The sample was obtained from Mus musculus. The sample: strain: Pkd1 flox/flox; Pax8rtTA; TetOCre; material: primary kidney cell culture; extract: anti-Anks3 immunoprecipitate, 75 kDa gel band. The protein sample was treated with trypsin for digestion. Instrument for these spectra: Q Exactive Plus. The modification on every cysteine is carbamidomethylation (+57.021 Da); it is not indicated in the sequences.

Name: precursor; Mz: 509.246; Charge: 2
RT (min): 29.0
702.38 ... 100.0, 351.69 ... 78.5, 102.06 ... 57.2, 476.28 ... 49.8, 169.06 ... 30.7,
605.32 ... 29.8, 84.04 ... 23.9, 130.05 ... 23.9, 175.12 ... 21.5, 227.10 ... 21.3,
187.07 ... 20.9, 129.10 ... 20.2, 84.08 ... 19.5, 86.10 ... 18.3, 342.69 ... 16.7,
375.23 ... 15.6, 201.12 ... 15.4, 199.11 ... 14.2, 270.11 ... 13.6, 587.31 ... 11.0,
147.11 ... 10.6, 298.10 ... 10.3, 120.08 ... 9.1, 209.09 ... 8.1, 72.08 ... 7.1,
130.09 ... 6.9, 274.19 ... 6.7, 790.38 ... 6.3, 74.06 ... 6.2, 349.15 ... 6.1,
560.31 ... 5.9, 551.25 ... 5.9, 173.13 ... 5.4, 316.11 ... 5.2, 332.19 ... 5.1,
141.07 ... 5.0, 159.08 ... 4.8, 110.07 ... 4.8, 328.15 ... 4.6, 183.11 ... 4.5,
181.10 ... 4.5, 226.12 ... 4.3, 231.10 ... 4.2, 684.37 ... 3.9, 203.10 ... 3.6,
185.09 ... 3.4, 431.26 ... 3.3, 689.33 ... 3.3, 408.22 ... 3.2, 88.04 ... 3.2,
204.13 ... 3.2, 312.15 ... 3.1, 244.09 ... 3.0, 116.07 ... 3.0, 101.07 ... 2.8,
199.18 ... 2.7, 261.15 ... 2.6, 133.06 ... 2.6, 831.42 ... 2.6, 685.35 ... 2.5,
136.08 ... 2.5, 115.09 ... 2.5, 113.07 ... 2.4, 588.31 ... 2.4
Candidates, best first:
1. EGEDKSQPK (fairly high)
Modifications: none
Formula: C41H68N12O18
Calculated monoisotopic mass: 1016.4775 Da
Backbone bonds with an ion: 3 of 8
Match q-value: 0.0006
Protein match: Protein phosphatase 1 regulatory subunit 12A (Ppp1r12a, Q9DBR7)
Location: 829-837
Taxon: Mus musculus
Residues whose order the peaks leave open: E1-G2, D4-P8
Assignments:
147.11,y1
702.38,y6
351.69,y6^2
831.42,y7
187.07,b2
316.11,b3
129.10,y1-H2O
130.09,y1-NH3
684.37,y6-H2O
685.35,y6-NH3
342.69,y6-H2O^2
169.06,b2-H2O
298.10,b3-H2O
102.06,a1
159.08,a2
226.12,internal QP
84.04,immonium E-H2O
84.08,immonium K-NH3
88.04,immonium D
101.07,immonium Q